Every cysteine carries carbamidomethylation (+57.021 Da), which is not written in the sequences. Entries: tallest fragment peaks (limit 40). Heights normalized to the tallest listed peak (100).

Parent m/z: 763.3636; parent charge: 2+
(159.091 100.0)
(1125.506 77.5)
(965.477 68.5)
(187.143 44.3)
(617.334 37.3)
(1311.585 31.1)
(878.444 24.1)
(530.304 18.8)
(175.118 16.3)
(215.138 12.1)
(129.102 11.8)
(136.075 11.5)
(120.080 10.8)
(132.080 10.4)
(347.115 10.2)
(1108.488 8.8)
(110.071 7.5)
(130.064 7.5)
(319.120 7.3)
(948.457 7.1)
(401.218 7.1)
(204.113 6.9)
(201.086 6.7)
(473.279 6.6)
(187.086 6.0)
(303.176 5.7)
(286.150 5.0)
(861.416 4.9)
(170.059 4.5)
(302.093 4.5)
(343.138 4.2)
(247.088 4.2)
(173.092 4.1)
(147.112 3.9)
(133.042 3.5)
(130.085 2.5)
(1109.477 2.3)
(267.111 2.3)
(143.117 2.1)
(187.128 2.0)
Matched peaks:
m/z 175.118: y1
m/z 303.176: y2
m/z 473.279: y4
m/z 530.304: y5
m/z 617.334: y6
m/z 878.444: y8
m/z 965.477: y9
m/z 1125.506: y10
m/z 1311.585: y11
m/z 215.138: b2
m/z 401.218: b3
m/z 286.150: y2-NH3
m/z 861.416: y8-NH3
m/z 948.457: y9-NH3
m/z 1108.488: y10-NH3
m/z 187.143: a2
m/z 319.120: int WC-CO
m/z 347.115: int WC
m/z 120.080: imm. F
m/z 133.042: imm. C(cam)
m/z 159.091: imm. W
Match: TLWCSNFSGGIQR
Reliability: very strong, 99%
Mods: only the fixed ones | Mass error: -1.1 ppm | Backbone bonds with an ion: 9 of 12 | Neutral mass: 1524.713 Da

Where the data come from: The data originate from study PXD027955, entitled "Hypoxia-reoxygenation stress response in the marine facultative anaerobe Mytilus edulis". organism=Mytilus edulis. Recorded for this sample: material: digestive gland mitochondria; extract: phosphoprotein enrichment; treatment: normoxic control. Digestion protease: trypsin. Measured on Q Exactive.